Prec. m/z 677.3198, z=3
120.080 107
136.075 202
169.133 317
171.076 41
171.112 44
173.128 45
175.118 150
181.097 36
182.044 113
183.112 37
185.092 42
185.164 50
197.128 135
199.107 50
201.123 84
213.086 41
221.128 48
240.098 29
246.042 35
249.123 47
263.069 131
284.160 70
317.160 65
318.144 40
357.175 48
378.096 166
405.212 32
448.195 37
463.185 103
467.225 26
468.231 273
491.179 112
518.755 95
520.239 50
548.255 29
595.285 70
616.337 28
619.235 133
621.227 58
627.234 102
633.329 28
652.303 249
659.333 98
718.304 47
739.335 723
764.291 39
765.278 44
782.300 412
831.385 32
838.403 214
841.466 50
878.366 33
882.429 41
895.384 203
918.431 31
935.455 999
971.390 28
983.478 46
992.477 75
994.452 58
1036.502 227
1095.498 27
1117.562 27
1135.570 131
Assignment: DM[Oxidation]DIQYIVTPVSGGAYER
Probability: 99%
Formula: C88H136N22O31S; Precursor mass error: -4.3 ppm; Explained intensity: 82%; Backbone bonds with an ion: 14 of 17; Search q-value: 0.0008; Source protein: Uncharacterized protein (NVIE_021730, A0A060HLV0); Location: 713-730; Protein's organism: Nitrososphaera viennensis; Residues whose order the peaks leave open: D1-M2, G14-A15, Y16-E17
Peak annotations: 136.075 is immonium Y | 169.133 is internal-PV-CO | 171.112 is internal-TP-CO | 173.128 is internal-VT-CO | 175.118 is y1 | 181.097 is internal-TP-H2O | 183.112 is internal-VT-H2O | 197.128 is internal-PV | 199.107 is internal-TP | 201.123 is internal-VT | 263.069 is b2 | 284.160 is internal-PVS | 318.144 is y6-NH3(2+) | 357.175 is internal-DIQ | 378.096 is b3 | 405.212 is internal-IQY | 463.185 is a4 | 467.225 is y3 | 468.231 is y9(2+) | 491.179 is b4 | 518.755 is y10(2+) | 520.239 is internal-DIQY | 595.285 is y5 | 619.235 is b5 | 652.303 is y6 | 718.304 is b6-CH4SO | 739.335 is y7 | 764.291 is b6-H2O | 765.278 is b6-NH3 | 782.300 is b6 | 831.385 is b7-CH4SO | 838.403 is y8 | 895.384 is b7 | 918.431 is y9-NH3 | 935.455 is y9 | 994.452 is b8 | 1036.502 is y10 | 1095.498 is b9 | 1117.562 is y11-H2O | 1135.570 is y11

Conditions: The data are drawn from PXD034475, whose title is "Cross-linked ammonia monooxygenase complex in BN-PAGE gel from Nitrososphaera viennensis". Origin (species): Nitrososphaera viennensis EN76. The peptides result from digestion with trypsin. Spectra were acquired by HCD fragmentation; the instrument was Q Exactive HF.